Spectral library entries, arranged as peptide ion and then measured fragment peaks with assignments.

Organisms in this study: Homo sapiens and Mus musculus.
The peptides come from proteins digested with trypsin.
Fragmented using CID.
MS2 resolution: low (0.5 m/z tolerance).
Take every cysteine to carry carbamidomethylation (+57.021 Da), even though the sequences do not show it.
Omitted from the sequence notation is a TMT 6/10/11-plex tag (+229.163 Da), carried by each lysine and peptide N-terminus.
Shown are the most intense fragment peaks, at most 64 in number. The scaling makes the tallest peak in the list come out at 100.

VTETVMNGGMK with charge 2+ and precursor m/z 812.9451
[329.20, 22.9] [b1], [428.19, 14.2], [559.34, 19.9] [b3], [592.22, 18.3], [641.61, 26.8],
[652.33, 17.9], [660.45, 56.2] [b4], [662.25, 16.4], [689.12, 24.6], [690.12, 22.2],
[713.96, 20.8], [715.59, 14.5], [732.35, 25.9], [734.39, 21.8], [735.30, 25.9] [y5],
[736.07, 17.6], [736.97, 16.1], [738.11, 23.8], [739.24, 21.2], [749.32, 22.7],
[759.46, 33.7] [b5], [773.25, 24.2], [780.07, 19.1], [781.16, 28.4], [785.64, 22.7],
[786.67, 50.6], [787.38, 17.9], [788.48, 70.2], [789.83, 14.5], [790.68, 21.5],
[791.43, 17.9], [792.33, 27.9], [794.82, 100.0], [795.82, 18.9], [800.99, 89.2],
[802.05, 43.7], [804.15, 96.5] [parent-H2O²⁺], [804.97, 27.8], [822.54, 18.8], [823.85, 24.1],
[837.70, 27.2], [866.40, 39.7] [y6], [891.30, 18.0], [936.20, 22.8], [965.28, 14.2] [y7],
[974.15, 20.6], [1005.64, 18.2], [1012.15, 14.9], [1013.76, 15.7], [1022.42, 14.5],
[1066.46, 26.3] [y8], [1195.33, 23.5] [y9], [1196.44, 30.8], [1197.41, 61.3], [1198.44, 29.7],
[1296.23, 26.0], [1296.94, 19.5], [1395.40, 19.5], [1450.20, 22.9], [1466.27, 37.8],
[1467.39, 40.4], [1468.24, 21.4], [1469.44, 21.7], [1470.30, 32.5]
Estimated probability: 99%